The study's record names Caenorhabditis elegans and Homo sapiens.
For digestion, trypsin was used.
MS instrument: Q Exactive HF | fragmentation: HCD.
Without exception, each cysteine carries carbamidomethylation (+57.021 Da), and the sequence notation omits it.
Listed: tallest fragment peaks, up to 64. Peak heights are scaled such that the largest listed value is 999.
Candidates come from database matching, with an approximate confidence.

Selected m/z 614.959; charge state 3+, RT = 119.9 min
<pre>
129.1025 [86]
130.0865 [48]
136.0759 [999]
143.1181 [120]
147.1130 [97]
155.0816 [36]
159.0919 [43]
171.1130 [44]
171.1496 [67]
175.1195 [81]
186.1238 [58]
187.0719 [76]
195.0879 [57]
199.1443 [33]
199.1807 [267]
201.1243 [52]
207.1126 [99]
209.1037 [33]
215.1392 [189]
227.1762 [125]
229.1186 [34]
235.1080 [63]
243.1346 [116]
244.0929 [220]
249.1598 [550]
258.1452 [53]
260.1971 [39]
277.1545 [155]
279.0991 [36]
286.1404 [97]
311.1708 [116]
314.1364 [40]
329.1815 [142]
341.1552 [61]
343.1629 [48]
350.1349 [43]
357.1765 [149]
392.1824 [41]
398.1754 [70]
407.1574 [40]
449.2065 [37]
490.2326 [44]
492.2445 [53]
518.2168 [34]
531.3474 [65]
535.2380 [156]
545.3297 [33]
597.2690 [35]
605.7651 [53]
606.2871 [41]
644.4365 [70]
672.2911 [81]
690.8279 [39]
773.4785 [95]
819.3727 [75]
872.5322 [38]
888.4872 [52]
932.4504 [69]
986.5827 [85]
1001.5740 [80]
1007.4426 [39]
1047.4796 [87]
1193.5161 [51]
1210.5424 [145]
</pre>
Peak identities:
ion	m/z
y3 +HAN	341.1552
y4 +G	398.1754
y5 +H	535.2380
y6 +H	672.2911
y7 +F	819.3727
y8 +L	932.4504
y9 +D	1047.4796
y10 +Y	1210.5424
y10^2	605.7651
y12^2 +GI	690.8279
b2 +IY	277.1545
y2-NH3	187.0719
y5-NH3	518.2168
y10-NH3	1193.5161
y10-NH3^2	597.2690
a2	249.1598
int(GI-CO)	143.1181
int(GI)	171.1130
int(HG)	195.0879
int(DL-CO)	201.1243
int(YA-CO)	207.1126
int(HA)	209.1037
int(DL)	229.1186
int(YA)	235.1080
int(ADG)	244.0929
int(YD)	279.0991
int(DGI)	286.1404
int(YAD)	350.1349
int(ADGI)	357.1765
int(IYD)	392.1824
int(YADG)	407.1574
int(DGIY)	449.2065
imm. Y	136.0759
ID: IYADGIYDLFHHGHAN
Probability: 99%
Formula: C85H115N23O24
Monoisotopic mass: 1841.8485 Da
Backbone bonds with an ion: 10 of 15
Protein match: Putative choline-phosphate cytidylyltransferase (pcyt-1, P49583)
Taxon: Caenorhabditis elegans
Order not fixed by the main ion series: I1-Y2, A3-D4, G5-I6, H14-N16